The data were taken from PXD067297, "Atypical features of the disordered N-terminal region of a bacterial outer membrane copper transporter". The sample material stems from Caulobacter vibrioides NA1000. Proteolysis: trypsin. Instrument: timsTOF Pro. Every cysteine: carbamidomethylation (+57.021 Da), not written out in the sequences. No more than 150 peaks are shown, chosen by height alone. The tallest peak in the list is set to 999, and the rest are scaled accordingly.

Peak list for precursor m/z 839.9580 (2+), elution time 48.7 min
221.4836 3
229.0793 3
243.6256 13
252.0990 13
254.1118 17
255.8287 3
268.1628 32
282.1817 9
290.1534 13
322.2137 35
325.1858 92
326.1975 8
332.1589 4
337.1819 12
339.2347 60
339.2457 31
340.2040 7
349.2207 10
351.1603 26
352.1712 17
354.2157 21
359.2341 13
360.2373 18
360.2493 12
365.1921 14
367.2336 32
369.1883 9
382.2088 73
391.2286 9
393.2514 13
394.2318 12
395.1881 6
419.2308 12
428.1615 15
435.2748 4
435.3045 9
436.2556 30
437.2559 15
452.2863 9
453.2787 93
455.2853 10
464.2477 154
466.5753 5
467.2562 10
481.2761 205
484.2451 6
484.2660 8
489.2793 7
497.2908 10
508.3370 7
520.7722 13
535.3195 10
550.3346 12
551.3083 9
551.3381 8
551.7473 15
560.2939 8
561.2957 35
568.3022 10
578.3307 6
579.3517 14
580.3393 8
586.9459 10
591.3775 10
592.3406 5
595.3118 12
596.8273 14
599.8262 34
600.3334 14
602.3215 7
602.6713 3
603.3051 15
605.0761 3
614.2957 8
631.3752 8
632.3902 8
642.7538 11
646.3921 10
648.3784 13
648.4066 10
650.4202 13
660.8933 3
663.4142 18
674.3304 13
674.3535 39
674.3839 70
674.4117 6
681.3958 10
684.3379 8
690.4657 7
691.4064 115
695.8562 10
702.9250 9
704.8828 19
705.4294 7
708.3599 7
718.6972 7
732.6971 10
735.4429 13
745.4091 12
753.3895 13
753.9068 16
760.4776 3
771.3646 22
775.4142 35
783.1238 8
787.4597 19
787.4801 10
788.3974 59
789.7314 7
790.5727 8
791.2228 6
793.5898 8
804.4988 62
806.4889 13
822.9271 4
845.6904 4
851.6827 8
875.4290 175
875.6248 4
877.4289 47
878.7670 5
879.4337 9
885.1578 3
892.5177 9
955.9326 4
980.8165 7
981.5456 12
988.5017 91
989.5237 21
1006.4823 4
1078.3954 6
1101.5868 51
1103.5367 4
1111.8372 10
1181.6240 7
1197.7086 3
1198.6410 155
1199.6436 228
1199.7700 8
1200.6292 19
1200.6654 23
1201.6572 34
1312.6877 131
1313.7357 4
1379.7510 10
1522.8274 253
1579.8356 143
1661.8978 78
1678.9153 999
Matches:
  VGPLNPILSNAEDALR, 0.99
Calculated monoisotopic mass: 1677.9050 Da
Precursor error: -2.1 ppm
Bond coverage: 11 of 15
Source protein: Methyltransferase (CCNA_03610, A0A0H3CDJ7)
Position in protein: 228-243
Neutral mass: 1677.901 Da
Residues the ladder does not order: P3-L4, E12-D13, A14-R16
Fragment matches:
268.1628	internal GPL
325.1858	internal PLN
349.2207	b4-H2O
359.2341	y3
367.2336	b4
382.2088	internal GPLN
453.2787	a5
464.2477	b5-NH3
481.2761	b5
535.3195	internal PLNPI
550.3346	a6
551.3083	y10++
551.3381	a6 13C
561.2957	b6-NH3
578.3307	b6
599.8262	y11++
600.3334	y11++ 13C
603.3051	y5
648.4066	internal PLNPIL
663.4142	a7
674.3535	y6
674.3839	b7-NH3
691.4064	b7
704.8828	y13-NH3++
753.3895	y14-NH3++
771.3646	y7-NH3
787.4597	b8-NH3
788.3974	y7
804.4988	b8
875.4290	y8
988.5017	y9
1101.5868	y10
1181.6240	y11-NH3
1198.6410	y11
1199.6436	y11 13C
1312.6877	y12
1522.8274	y14
1579.8356	y15
1678.9153	parent